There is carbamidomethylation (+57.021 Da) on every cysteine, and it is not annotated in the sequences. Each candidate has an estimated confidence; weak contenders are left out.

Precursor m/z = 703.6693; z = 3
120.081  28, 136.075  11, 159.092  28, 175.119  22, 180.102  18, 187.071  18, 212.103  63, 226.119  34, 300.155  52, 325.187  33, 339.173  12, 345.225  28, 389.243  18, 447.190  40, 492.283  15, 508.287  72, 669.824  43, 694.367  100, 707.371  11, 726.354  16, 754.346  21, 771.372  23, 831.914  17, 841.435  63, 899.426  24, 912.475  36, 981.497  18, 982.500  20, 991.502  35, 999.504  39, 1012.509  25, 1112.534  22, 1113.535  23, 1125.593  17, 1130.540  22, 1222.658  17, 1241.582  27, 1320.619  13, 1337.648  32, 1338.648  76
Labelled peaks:
- y5+, 694.367
- y4+, 508.287
- y6+, 841.435
- int PN, 212.103
- b3+, 300.155
- y11++, 669.824
- b4+, 447.190
- y8+, 999.504
- y7+, 912.475
- int PNI, 325.187
- imm. F, 120.081
- y3+, 345.225
- imm. W, 159.092
- y10+, 1241.582
- y9-H2O+ 13C, 1113.535
- b7+, 771.372
- y9-H2O+, 1112.534
- y9+, 1130.540
- y1+, 175.119
- b7-NH3+, 754.346
- y8-H2O+ 13C, 982.500
- y8-H2O+, 981.497
- b2+, 187.071
- y14++, 831.914
- y12++, 726.354
- y11-H2O+, 1320.619
- y5-NH3++, 339.173
- imm. Y, 136.075
- b7-CH4SO+, 707.371
Call: GEIM(ox)PNIPQ(-nh3)MSAFWYAVR
Confidence: 0.75

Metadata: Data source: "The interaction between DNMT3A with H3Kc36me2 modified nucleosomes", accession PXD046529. The sample was prepared from Homo sapiens. Sample conditions: material: recombinant DNMT3A1 (1-427) in complex with H3Kc36me2 nucleosomes; treatment: EDC/sulfo-NHS cross-linking; extract: gel bands above DNMT3A1 1-427, tryptic digest. Protease used: trypsin. What were the spectra measured on? Orbitrap Fusion Lumos.